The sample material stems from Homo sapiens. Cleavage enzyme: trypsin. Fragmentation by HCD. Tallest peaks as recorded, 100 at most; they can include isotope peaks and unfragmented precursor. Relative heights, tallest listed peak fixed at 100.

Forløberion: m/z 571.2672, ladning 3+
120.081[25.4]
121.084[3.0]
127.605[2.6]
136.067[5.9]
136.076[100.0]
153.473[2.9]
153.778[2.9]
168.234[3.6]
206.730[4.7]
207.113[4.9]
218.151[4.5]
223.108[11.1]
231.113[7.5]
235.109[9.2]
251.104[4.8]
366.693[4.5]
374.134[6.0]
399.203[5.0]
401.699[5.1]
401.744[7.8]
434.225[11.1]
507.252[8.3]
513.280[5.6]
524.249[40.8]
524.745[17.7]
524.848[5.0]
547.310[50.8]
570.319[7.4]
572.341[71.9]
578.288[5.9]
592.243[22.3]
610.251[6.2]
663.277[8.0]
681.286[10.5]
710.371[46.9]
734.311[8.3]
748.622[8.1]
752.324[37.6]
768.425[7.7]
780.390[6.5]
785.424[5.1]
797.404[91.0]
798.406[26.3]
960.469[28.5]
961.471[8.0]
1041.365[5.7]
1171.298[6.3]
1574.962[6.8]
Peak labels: 218.151 -> y2, 434.225 -> y4, 547.310 -> y5, 710.371 -> y6, 797.404 -> y7, 399.203 -> y7++, 960.469 -> y8, 610.251 -> b5, 681.286 -> b6, 752.324 -> b7, 507.252 -> y9-H2O++, 578.288 -> y11-H2O++, 374.134 -> b3-H2O, 592.243 -> b5-H2O, 663.277 -> b6-H2O, 734.311 -> b7-H2O, 207.113 -> int AY-CO, 223.108 -> int YS-CO, 235.109 -> int AY, 251.104 -> int YS, 120.081 -> imm(F), 136.076 -> imm(Y), 121.084 -> imm(F) 13C, 798.406 -> y7 13C, 961.471 -> y8 13C
Top hit: EFDFAAAYSYLDTAK
Est. probability: 99%
Modifications: none; Formula: C80H110N16O26; Calculated monoisotopic mass: 1710.7777 Da; Share of listed intensity explained: 69%; Backbone bonds with an ion: 8 of 14; Source protein: Secernin-3 (SCRN3, Q0VDG4); Location: 218-232